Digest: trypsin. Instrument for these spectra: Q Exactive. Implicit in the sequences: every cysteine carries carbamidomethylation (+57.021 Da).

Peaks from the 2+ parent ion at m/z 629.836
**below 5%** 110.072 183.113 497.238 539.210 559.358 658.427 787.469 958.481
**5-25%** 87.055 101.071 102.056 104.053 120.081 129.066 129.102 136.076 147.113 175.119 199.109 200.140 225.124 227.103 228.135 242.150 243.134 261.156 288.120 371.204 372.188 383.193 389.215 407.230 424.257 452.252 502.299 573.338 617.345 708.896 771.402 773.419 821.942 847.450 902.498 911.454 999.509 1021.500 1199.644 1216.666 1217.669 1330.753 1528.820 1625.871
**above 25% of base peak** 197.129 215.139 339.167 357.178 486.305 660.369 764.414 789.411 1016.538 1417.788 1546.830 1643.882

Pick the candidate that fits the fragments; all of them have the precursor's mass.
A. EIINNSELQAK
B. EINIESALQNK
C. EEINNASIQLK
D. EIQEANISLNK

Answer: B, EINIESALQNK.

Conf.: 99%
What each peak is: 87.06 immonium N, 101.07 immonium Q, 102.06 a1, 129.10 y1-H2O, 147.11 y1, 200.14 int(IN-CO), 215.14 a2, 225.12 b2-H2O, 228.14 int(IN), 242.15 int(LQ), 243.13 b2, 261.16 y2, 288.12 int(ESA), 339.17 b3-H2O, 357.18 b3, 371.20 y3-H2O, 372.19 y3-NH3, 389.22 y3, 452.25 b4-H2O, 502.30 y4, 573.34 y5, 660.37 y6, 771.40 y7-H2O, 789.41 y7, 902.50 y8, 999.51 y9-NH3, 1016.54 y9
Probably co-isolated: LEPESIASRDEVGILTR (3+), giving 175.12 y1, 559.36 y5, 658.43 y6, 787.47 y7, 1216.67 y11